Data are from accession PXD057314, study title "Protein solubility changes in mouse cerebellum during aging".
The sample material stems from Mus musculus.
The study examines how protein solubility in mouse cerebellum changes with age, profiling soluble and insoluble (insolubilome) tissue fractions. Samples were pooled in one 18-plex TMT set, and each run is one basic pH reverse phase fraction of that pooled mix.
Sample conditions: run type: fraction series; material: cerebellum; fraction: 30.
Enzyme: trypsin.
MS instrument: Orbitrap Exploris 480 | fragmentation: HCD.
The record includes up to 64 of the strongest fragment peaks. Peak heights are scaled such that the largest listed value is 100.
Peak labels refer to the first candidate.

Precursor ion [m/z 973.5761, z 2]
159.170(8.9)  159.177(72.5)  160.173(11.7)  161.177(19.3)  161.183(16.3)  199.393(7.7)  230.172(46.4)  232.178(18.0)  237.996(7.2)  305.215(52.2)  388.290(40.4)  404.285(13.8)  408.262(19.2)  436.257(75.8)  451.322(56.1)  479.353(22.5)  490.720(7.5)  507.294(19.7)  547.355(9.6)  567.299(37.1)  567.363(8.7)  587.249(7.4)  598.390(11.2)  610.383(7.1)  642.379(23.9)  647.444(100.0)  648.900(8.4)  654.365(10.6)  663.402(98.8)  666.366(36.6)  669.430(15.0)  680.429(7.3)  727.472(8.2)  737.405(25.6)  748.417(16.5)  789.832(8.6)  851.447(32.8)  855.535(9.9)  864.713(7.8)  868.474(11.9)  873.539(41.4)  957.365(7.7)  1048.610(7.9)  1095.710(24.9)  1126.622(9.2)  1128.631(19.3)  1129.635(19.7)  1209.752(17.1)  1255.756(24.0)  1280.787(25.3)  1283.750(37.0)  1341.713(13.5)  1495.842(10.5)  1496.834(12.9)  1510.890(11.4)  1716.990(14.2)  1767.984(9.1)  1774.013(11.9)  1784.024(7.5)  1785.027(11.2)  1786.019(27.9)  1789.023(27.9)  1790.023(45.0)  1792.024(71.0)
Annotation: 305.22 [intact tag], 408.26 [a(1)], 436.26 [b(1)], 451.32 [y(1)], 567.30 [b(2)], 642.38 [b(6)++], 663.40 [y(3)], 666.37 [b(3)], 737.41 [b(4)], 748.42 [b(8)++], 851.45 [b(5)], 1095.71 [y(4)], 1209.75 [y(5)], 1255.76 [a(6)], 1280.79 [y(6)], 1283.75 [b(6)], 1495.84 [b(8)], 1496.83 [b(8) isotope], 1510.89 [y(8)]
Best match: (tmtpro)-MMVANK(tmtpro)PDK(tmtpro) (confidence 99%)
Calculated monoisotopic mass: 1945.1311 Da; Intensity explained: 42%; Cleavages seen: 7 of 8; From protein: Sorting nexin-2 (Snx2, Q9CWK8); Organism: Mus musculus; Measured neutral mass: 1945.138 Da